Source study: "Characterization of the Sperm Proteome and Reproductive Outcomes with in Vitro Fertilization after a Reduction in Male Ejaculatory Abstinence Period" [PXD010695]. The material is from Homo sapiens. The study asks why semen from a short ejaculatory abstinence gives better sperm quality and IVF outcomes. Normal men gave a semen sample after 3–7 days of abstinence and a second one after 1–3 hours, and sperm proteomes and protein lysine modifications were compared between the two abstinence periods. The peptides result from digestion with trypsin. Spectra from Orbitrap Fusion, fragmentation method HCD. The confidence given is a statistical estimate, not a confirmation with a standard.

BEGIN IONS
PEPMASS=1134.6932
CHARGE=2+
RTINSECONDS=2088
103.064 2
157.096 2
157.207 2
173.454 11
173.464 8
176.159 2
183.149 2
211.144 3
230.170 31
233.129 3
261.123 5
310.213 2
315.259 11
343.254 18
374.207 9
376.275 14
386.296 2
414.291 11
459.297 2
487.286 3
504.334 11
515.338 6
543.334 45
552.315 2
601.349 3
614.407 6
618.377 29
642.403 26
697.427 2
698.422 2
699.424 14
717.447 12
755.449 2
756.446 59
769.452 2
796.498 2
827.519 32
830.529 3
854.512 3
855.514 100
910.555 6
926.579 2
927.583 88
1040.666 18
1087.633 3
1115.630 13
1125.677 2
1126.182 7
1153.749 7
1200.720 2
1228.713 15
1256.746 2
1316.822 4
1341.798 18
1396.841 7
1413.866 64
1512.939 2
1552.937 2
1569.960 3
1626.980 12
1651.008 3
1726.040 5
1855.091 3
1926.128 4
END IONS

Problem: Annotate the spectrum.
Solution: 855.514 = b(7) | 927.583 = y(6) | 1413.866 = y(10) | 756.446 = b(6) | 543.334 = b(3) | 827.519 = a(7) | 230.170 = intact tag | 618.377 = y(3) | 642.403 = b(4) | 1341.798 = b(11) | 343.254 = b(1) | 1040.666 = y(7) | 1228.713 = b(10) | 699.424 = b(5) | 376.275 = y(1) | 1115.630 = b(9) | 717.447 = y(4) | 1626.980 = y(13) | 414.291 = b(2) | 315.259 = a(1) | 504.334 = y(2) | 374.207 = PYL internal | 1153.749 = y(8) | 1396.841 = y(10)-NH3 | 1126.182 = parent-NH3++ | 515.338 = a(3) | 910.555 = y(6)-NH3 | 614.407 = a(4) | 261.123 = PY internal | 1726.040 = y(14) | 1316.822 = y(9) | 1926.128 = y(16) | 1569.960 = y(12) | 1087.633 = a(9) | 211.144 = LP internal | 1855.091 = y(15) | 601.349 = y(3)-NH3 | 830.529 = y(5) | 1651.008 = b(14) | 233.129 = PY-CO internal | 1512.939 = y(11) | 1200.720 = a(10) | 1125.677 = parent-H2O++ | 157.096 = VG internal | 552.315 = PLVNQ internal | 310.213 = PLV internal | 386.296 = a(2) | 183.149 = LP-CO internal | 1552.937 = y(12)-NH3 | 697.427 = PYLLPL internal

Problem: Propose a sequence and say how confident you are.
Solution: (+229.16)-IAEVGGVPYLLPLVNQK(+229.16)
Chance of being right: 99%

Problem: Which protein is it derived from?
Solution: Ester hydrolase C11orf54 (C11orf54, Q9H0W9), residues 59 to 75.